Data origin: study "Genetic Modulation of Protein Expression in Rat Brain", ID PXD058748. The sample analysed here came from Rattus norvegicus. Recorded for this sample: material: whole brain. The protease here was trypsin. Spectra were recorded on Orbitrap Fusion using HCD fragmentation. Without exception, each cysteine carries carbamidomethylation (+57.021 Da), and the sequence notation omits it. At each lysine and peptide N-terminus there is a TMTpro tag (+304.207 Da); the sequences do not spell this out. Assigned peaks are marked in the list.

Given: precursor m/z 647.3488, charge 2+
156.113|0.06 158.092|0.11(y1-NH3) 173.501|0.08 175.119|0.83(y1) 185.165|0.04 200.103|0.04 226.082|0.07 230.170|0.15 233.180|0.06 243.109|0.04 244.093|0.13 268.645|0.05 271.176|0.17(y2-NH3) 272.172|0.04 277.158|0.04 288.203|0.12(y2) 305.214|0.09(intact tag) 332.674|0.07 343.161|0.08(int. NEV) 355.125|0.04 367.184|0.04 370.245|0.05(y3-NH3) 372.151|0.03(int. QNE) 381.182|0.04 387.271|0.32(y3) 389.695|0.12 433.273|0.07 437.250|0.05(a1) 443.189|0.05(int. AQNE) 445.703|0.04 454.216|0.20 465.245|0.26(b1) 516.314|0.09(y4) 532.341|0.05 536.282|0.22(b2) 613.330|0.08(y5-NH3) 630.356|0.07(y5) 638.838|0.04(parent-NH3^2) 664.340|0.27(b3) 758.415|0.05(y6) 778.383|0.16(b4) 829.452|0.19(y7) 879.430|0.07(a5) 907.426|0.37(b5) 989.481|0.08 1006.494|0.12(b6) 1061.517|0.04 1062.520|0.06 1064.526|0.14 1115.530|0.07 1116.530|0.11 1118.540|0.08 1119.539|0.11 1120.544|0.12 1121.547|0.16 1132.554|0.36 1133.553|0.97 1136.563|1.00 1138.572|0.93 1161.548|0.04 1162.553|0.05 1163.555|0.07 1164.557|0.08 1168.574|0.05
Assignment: CAQNEVLR
Match confidence: secure, 99%
Alternative assignments: -
Calculated monoisotopic mass: 1292.6832 Da
Precursor error: -0.1 ppm
Backbone bonds with an ion: 7 of 7
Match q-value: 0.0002
From protein: Coiled-coil domain containing 136 (Ccdc136, D4AAR7)
Protein's organism: Rattus norvegicus